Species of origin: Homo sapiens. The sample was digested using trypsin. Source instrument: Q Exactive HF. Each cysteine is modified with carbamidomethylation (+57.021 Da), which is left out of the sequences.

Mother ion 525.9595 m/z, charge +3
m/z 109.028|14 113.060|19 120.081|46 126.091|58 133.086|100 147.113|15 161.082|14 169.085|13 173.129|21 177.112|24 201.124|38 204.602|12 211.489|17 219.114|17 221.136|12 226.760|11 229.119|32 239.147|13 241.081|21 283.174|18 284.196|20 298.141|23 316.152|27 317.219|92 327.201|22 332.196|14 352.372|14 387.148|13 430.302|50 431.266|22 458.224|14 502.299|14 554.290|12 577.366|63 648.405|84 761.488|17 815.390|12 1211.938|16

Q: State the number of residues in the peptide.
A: A total of 13 residues.

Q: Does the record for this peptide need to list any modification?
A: Yes, record acetylation on K12.

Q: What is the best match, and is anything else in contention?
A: {"VESLQEEIAFLK(+42.01)K": "98%"}

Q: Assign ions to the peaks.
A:
147.113	y1
317.219	y2
430.302	y3
577.366	y4
648.405	y5
761.488	y6
229.119	b2
316.152	b3
815.390	b7
298.141	b3-18
201.124	a2
219.114	internal-AF
284.196	internal-LK(+42.01)
332.196	internal-IAF
387.148	internal-QEE
431.266	internal-FLK(+42.01)
458.224	internal-ESLQ
502.299	internal-AFLK(+42.01)
120.081	imm(F)
126.091	imm(K(ac)-17)

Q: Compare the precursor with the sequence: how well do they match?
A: Theoretical m/z 525.9591; mass error +0.7 ppm.

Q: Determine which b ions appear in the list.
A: b2, b3 and b7.

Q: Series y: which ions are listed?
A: y1, y2, y3, y4, y5 and y6.